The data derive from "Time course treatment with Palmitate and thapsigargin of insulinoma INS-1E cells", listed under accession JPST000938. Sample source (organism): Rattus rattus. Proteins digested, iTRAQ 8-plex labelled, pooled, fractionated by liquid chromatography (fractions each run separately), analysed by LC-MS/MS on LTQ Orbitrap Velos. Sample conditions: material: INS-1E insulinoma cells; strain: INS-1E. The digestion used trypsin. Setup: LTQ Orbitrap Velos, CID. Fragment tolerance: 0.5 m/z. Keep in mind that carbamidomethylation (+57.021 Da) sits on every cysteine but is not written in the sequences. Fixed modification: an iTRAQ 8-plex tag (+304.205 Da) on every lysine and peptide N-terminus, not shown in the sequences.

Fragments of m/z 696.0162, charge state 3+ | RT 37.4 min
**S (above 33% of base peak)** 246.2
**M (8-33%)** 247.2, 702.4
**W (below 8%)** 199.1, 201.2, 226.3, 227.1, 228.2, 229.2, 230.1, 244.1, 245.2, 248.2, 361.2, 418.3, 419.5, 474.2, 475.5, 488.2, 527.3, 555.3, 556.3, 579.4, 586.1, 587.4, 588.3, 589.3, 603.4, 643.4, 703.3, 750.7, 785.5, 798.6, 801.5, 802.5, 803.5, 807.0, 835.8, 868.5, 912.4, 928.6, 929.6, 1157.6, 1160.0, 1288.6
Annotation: y2 +AR 246.2; y3 +D 361.2; y4 +L 474.2; y5 +I 587.4; y6 +D 702.4; y7 +V 801.5; y8 +Q 929.6; y11 +EDD 1288.6; b1 +L 418.3; b2 +H 555.3; b7 1157.6; b8^2 +Q 643.4; y2-17 229.2; b1 iso1 419.5; b2 iso1 556.3; y5 iso1 588.3; y6 iso1 703.3
Candidate sequences:
1. LHQDEDDQVDILDAR | 99%
Molecular formula: C80[13C]7H140N25[15N]O33 | Theoretical neutral mass: 2085.0281 Da | Mass error: -0.7 ppm | Intensity explained: 72% | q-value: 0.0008